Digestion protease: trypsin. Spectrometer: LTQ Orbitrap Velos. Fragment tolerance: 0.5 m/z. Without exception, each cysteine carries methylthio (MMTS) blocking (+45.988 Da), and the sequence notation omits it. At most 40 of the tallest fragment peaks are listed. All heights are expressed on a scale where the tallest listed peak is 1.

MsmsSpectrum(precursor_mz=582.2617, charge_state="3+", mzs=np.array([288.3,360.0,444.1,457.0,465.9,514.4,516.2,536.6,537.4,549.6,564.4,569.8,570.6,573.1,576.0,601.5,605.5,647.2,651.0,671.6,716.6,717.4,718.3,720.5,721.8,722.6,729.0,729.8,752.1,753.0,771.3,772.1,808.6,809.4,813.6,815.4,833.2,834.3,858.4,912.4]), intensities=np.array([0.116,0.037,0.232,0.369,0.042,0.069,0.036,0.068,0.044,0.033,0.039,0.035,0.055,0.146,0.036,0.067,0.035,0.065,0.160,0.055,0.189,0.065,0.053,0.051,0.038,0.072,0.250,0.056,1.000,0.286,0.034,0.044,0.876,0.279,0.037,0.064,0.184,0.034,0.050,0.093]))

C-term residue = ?
K, lysine.

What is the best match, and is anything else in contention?
HGTCAMADPPLDTELK, probability 99%

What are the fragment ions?
457.0 y8++, 716.6 y13-H2O++ or y13-NH3++, 833.2 b8, 651.0 y12++, 912.4 y8, 647.2 b6, 815.4 y7, 465.9 b9++, 516.2 b5, 834.3 b8 iso1

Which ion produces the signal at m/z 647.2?
The ion b6 accounts for m/z 647.2: the first 6 residues (HGTCAM), charge 1+.

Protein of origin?
Uncharacterized protein (BEMITA_LOCUS12074, A0A9P0F9F7), residues 210 to 225.

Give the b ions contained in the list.
b5, b6, b8 and b9.